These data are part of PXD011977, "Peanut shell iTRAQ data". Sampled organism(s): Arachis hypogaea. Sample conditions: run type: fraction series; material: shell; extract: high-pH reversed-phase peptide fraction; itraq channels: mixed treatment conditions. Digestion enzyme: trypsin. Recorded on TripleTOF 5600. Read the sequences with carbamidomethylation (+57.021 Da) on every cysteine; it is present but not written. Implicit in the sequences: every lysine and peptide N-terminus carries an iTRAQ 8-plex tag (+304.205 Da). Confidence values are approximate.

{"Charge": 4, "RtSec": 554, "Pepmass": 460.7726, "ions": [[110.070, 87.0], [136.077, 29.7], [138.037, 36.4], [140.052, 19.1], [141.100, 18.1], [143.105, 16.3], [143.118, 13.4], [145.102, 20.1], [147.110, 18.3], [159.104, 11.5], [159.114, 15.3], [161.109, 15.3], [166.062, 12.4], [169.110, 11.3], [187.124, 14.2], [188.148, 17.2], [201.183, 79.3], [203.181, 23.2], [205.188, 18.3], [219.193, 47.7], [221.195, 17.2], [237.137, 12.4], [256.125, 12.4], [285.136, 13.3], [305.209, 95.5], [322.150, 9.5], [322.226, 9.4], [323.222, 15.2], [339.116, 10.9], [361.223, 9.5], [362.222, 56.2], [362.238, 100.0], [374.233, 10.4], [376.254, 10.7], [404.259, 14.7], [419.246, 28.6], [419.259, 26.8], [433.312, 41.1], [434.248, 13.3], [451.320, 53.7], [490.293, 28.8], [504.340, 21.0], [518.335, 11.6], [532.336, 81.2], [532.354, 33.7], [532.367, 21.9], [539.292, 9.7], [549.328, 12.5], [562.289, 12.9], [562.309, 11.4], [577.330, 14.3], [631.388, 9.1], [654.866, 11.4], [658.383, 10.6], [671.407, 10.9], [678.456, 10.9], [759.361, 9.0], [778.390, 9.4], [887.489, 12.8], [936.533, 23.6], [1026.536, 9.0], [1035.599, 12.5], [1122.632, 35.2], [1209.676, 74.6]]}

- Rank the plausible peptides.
  GVAVSSVEEARK
Confidence: 99%
Could also be: none

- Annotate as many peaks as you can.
  362.238 (b1), 404.259 (y4^2), 433.312 (a2), 451.320 (y1), 504.340 (a3), 532.336 (b3), 654.866 (y9^2), 678.456 (y3), 936.533 (y5), 1035.599 (y6), 1122.632 (y7), 1209.676 (y8)

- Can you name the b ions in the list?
  b1 and b3.

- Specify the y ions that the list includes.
  y1, y3, y4, y5, y6, y7, y8 and y9.

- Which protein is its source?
  Succinate--CoA ligase [ADP-forming] subunit beta, mitochondrial (Ahy_A02g009260, A0A445EGP6), residues 49 to 60 (shared; other genes: 1).

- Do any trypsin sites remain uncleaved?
  1 in total, after R11.